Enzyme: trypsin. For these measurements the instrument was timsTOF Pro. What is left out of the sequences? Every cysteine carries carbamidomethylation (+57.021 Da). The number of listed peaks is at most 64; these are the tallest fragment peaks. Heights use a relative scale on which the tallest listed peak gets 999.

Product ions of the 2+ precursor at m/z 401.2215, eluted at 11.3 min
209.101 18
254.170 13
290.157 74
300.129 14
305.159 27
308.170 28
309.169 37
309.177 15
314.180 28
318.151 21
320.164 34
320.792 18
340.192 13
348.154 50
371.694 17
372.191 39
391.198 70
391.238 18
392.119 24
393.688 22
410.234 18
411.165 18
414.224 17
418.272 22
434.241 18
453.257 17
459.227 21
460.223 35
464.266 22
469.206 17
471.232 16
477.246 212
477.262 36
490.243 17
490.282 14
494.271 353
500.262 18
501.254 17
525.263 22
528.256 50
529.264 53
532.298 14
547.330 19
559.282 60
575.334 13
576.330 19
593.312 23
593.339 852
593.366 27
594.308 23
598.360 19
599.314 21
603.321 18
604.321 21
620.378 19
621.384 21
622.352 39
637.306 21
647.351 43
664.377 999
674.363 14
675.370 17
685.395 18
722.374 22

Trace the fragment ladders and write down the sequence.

The uncharged mass of the precursor at m/z 401.2215 (2+) is 800.428 Da.

y series from the C-terminal end, starting value H2O + H+ (19.018):
y? 494.271: +475.253 = a stretch that the mass alone does not identify
y? 593.339: +99.068 = V
y? 664.377: +71.038 = A
Mass difference, last y ion to MH+: 137.06 = H

b ladder from the N-terminus, baseline proton = 1.007:
b2 209.101: +208.094 = a gap (could be A + H, in either order)
b3 308.170: +99.069 = V
b4 471.232: +163.062 = Y
b5 528.256: +57.024 = G
Gap from the last b ion to MH+ - H2O: 255.17 = a gap (could be R + V, in either order)

Together the steps give HAVYG[255.17 Da], with each open stretch written as its mass.

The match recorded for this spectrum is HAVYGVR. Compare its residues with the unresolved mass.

Gap 255.17 -> VR (255.170)
The whole peptide comes to 800.429 Da, against 800.428 measured.

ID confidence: near certain, 99%
Ions assigned: 209.101 = b2, 290.157 = b3-H2O, 305.159 = b6-H2O++, 308.170 = b3, 314.180 = y3-NH3, 391.198 = AVYG internal, 471.232 = b4, 477.246 = y4-NH3, 494.271 = y4, 500.262 = a5, 528.256 = b5, 593.339 = y5, 647.351 = y6-NH3, 664.377 = y6